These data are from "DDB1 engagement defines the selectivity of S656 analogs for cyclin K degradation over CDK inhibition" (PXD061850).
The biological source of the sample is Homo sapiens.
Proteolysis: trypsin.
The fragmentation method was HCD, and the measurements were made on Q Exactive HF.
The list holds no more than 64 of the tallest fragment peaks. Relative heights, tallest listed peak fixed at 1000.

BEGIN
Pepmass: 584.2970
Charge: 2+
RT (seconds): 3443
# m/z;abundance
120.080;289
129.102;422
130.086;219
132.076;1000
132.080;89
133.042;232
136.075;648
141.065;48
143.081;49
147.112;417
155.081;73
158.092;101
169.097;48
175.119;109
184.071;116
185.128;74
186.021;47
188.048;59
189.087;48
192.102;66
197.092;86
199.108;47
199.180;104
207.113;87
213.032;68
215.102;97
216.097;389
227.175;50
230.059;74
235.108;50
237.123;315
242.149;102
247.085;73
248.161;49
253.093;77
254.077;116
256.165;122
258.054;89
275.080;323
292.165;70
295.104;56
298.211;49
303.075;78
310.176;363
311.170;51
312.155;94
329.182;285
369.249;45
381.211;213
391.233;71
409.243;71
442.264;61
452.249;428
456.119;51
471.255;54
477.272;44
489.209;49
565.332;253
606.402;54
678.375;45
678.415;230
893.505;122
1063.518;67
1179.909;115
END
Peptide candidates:
1. NC[+57.0215]SQLIAAYK [0.99]
Chemical formula: C50H82N14O16S | Calculated monoisotopic mass: 1166.5754 Da | Precursor mass error: +3.5 ppm | Explained intensity: 50% | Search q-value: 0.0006 | Source protein: E3 ubiquitin-protein ligase HECTD1 (HECTD1, Q9ULT8) | Stretches of unproven order: N1-C2, S3-Q4
Fragment matches: 136.08 -> imm(Y); 452.25 -> y4; 129.10 -> y1-H2O; 147.11 -> y1; 310.18 -> y2; 275.08 -> b2; 329.18 -> internal SQL; 565.33 -> y5; 133.04 -> imm(C(cam)); 678.42 -> y6; 130.09 -> y1-NH3; 381.21 -> y3; 256.17 -> internal IAA; 893.51 -> y8; 258.05 -> b2-NH3; 247.09 -> a2; 292.17 -> y2-H2O; 442.26 -> internal SQLI; 311.17 -> internal SQL-H2O; 298.21 -> internal LIA; 489.21 -> internal C[+57.0215]SQL; 369.25 -> internal LIAA